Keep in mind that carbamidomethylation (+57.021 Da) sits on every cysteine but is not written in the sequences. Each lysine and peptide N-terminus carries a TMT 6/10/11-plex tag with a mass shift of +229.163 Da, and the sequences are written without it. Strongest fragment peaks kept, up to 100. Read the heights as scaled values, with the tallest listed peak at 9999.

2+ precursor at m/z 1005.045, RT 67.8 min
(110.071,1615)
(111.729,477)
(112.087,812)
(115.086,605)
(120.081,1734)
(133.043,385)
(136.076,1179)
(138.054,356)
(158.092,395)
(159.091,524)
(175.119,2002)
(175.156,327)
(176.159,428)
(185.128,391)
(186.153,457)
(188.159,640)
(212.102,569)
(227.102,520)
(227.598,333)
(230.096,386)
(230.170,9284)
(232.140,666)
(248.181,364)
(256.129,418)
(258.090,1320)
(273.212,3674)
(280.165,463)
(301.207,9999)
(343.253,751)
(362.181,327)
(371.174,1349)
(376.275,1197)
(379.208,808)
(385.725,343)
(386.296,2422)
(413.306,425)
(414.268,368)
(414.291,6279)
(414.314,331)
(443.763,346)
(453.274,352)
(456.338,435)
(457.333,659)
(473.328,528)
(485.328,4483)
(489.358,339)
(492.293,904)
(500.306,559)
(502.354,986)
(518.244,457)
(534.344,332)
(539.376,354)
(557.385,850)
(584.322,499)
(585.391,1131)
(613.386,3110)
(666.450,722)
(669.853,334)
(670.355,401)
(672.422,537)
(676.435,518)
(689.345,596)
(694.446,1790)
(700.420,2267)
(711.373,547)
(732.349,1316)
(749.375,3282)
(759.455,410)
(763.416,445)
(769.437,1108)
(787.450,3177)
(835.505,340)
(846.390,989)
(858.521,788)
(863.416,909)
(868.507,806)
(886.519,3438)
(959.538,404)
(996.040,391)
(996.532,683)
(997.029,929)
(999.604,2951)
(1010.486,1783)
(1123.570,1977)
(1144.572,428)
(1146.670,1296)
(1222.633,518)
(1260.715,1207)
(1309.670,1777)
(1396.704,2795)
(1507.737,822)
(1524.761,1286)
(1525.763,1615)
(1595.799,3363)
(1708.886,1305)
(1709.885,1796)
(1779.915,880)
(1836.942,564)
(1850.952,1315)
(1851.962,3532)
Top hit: AIAQSSVIFNPCLFGR
Assignment confidence: almost certain, 99%
Alternative assignments: none
Modifications: only the fixed ones
Monoisotopic mass: 2008.0767 Da
Intensity explained: 76%
Protein's organism: Mus musculus
Observed mass: 2008.075 Da
Identified fragments: 112.09: imm. R-NH3, 120.08: imm. F, 133.04: imm. C(cam), 158.09: y1-NH3, 175.12: y1, 185.13: internal IA, 212.10: internal NP, 230.10: internal PC-CO, 230.17: tag ion, 232.14: y2, 258.09: internal PC, 273.21: a1, 301.21: b1, 362.18: y3-NH3, 371.17: internal PCL, 379.21: y3, 386.30: a2, 414.29: b2, 457.33: a3, 485.33: b3, 492.29: y4, 518.24: internal PCLF, 585.39: a4, 613.39: b4, 672.42: a5, 700.42: b5, 732.35: y6-NH3, 749.38: y6, 759.46: a6, 769.44: b6-H2O, 787.45: b6, 846.39: y7-NH3, 858.52: a7, 863.42: y7, 868.51: b7-H2O, 886.52: b7, 996.04: parent-H2O^2, 996.53: parent-NH3^2, 997.03: parent-NH3^2 isotope, 999.60: b8, 1010.49: y8, 1123.57: y9, 1146.67: b9, 1222.63: y10, 1260.72: b10, 1309.67: y11, 1396.70: y12, 1507.74: y13-NH3, 1524.76: y13, 1525.76: y13 isotope, 1595.80: y14, 1708.89: y15, 1709.89: y15 isotope

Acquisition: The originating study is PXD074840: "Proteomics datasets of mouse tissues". Species sampled: Mus musculus. Conditions of this sample: strain: C57BL/6N; sex: male and female mixed in TMT set. Enzyme used for proteolysis: trypsin. Instrument and fragmentation method: Orbitrap Exploris 240, HCD.